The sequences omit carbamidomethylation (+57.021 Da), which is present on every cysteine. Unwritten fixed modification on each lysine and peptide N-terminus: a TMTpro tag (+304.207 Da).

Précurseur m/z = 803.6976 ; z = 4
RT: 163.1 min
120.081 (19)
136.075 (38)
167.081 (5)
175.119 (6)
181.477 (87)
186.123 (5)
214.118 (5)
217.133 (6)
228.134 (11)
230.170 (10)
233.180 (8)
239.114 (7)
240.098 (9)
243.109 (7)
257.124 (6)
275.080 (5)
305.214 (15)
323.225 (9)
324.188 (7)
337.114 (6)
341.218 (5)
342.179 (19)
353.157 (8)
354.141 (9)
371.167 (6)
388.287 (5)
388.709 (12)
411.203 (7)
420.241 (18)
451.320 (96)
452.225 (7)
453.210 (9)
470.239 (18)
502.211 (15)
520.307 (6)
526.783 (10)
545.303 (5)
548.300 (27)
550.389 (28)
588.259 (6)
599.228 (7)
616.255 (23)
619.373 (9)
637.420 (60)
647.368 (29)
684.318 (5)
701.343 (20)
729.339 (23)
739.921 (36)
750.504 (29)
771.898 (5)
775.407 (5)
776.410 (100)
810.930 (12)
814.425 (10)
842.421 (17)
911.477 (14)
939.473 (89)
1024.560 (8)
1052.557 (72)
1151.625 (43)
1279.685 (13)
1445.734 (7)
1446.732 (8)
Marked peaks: 451.320 [y1+ +K] | 550.389 [y2+ +V] | 637.420 [y3+ +S] | 750.504 [y4+ +L] | 739.921 [y10++] | 420.241 [b1+ +D] | 548.300 [b2+ +Q] | 647.368 [b3+ +V] | 776.410 [b4+ +E] | 939.473 [b5+ +Y] | 1052.557 [b6+ +L] | 1151.625 [b7+ +V] | 1279.685 [b8+ +Q] | 520.307 [a2+] | 619.373 [a3+] | 911.477 [a5+] | 1024.560 [a6+] | 186.123 [internal NV-CO] | 214.118 [internal NV] | 228.134 [internal QV] | 243.109 [internal QN] | 257.124 [internal QQ] | 275.080 [internal CN] | 341.218 [internal LVQ] | 342.179 [internal QNV] | 371.167 [internal QQN] | 470.239 [internal VQQN] | 502.211 [internal PPFC] | 616.255 [internal PPFCN] | 729.339 [internal PPFCNL] | 120.081 [immonium F] | 136.075 [immonium Y] | 305.214 [intact tag]
Match: DQVEYLVQQNVIPPFCNLLSVK, 99%
Modifications: only the fixed ones | Chemical formula: C134[13C]14H237N31[15N]4O41S | Calculated monoisotopic mass: 3210.7608 Da | Error: +0.2 ppm | Matched intensity: 73% | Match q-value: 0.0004 | Precursor neutral mass: 3210.761 Da

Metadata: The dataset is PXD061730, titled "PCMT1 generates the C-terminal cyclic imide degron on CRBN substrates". The study covers Homo sapiens and Mus musculus. The sample: run type: fraction series; material: hippocampus; tmt channels: wild type and Crbn knockout mice (4 each); fraction: 7. The digest was prepared with trypsin. Note that the data were acquired on Orbitrap Eclipse with HCD fragmentation.